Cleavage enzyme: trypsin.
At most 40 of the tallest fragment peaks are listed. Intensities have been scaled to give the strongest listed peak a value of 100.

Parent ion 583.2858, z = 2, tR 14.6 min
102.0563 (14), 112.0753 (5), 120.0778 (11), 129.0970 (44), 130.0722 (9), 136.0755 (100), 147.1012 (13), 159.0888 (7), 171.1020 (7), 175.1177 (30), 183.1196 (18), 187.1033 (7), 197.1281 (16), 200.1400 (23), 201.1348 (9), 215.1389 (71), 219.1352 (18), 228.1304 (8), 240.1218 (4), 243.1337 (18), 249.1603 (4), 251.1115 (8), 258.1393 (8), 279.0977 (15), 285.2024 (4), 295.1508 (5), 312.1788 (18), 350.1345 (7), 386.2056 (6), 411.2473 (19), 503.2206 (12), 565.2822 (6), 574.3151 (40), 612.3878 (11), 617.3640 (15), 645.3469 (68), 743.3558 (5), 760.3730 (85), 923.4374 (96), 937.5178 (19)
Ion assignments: immonium Y = 136.0755 | y7 = 923.4374 | y6 = 760.3730 | a2 = 215.1389 | y5 = 645.3469 | y4 = 574.3151 | y1 = 175.1177 | y3 = 411.2473 | y2 = 312.1788 | b2 = 243.1337 | internal YD = 279.0977 | a1 = 102.0563 | b4-H2O = 503.2206 | internal YDA = 350.1345 | y2-NH3 = 295.1508 | y6-NH3 = 743.3558
Putative IDs:
- ELYDAYVHR, near certain
Modifications: none | Formula: C53H76N14O16 | Calculated monoisotopic mass: 1164.5564 Da | Bonds covered: 7 of 8 | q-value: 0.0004 | Order not shown by the fragments: E1-L2